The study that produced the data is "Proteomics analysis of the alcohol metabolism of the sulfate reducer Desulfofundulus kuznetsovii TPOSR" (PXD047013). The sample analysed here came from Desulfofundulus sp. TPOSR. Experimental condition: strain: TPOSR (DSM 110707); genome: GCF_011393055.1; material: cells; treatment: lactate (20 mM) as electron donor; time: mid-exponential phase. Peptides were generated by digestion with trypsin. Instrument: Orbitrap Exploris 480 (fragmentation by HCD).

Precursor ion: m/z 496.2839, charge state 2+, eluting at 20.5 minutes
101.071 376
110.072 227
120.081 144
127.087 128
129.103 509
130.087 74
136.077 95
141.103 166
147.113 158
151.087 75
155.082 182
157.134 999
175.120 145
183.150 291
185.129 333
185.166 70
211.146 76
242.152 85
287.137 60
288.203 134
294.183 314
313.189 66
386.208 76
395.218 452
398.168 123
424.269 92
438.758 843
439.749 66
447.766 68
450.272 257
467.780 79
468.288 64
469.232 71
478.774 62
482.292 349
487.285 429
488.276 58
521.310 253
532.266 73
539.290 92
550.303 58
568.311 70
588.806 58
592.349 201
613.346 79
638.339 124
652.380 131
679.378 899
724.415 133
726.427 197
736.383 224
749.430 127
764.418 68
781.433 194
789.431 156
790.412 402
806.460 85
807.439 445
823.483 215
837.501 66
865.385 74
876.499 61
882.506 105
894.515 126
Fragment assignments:
m/z 147.113: y1
m/z 294.183: y2
m/z 450.272: y4
m/z 521.310: y5
m/z 592.349: y6
m/z 679.378: y7
m/z 807.439: y8
m/z 185.129: b2
m/z 313.189: b3
m/z 129.103: y1-H2O
m/z 130.087: y1-NH3
m/z 789.431: y8-H2O
m/z 790.412: y8-NH3
m/z 395.218: y8-H2O++
m/z 157.134: a2
m/z 242.152: internal LQ
m/z 287.137: internal QSA
m/z 101.071: immonium Q
m/z 120.081: immonium F
Assignment: ALQSAAGVFK
Confidence: 99%
Elemental formula: C45H74N12O13; Mass error: +3.4 ppm; Matched intensity: 49%; Cleavages seen: 7 of 9; Neutral mass: 990.553 Da